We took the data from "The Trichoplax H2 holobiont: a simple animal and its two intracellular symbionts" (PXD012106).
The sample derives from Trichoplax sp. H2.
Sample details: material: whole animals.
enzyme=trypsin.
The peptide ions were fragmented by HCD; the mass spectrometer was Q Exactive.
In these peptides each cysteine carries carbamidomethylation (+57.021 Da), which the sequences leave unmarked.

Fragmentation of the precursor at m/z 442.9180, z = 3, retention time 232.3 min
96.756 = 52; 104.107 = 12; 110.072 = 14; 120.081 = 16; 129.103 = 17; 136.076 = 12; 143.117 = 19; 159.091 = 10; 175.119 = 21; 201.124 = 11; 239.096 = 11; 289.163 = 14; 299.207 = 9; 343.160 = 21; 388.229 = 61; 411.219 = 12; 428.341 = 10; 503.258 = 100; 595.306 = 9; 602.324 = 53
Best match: LDNLVGIVDVNR (confident)
Calculated mass: 1325.7303 Da | Share of listed intensity explained: 60% | Cleavages seen: 6 of 11 | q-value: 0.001 | Order taken from the database: L1-N3, L4-I7
Ion assignments:
| m/z | ion |
|---|---|
| 175.119 | y1+ |
| 201.124 | a2+ |
| 289.163 | y2+ |
| 343.160 | b3+ |
| 388.229 | y3+ |
| 503.258 | y4+ |
| 595.306 | b6-NH3+ |
| 602.324 | y5+ |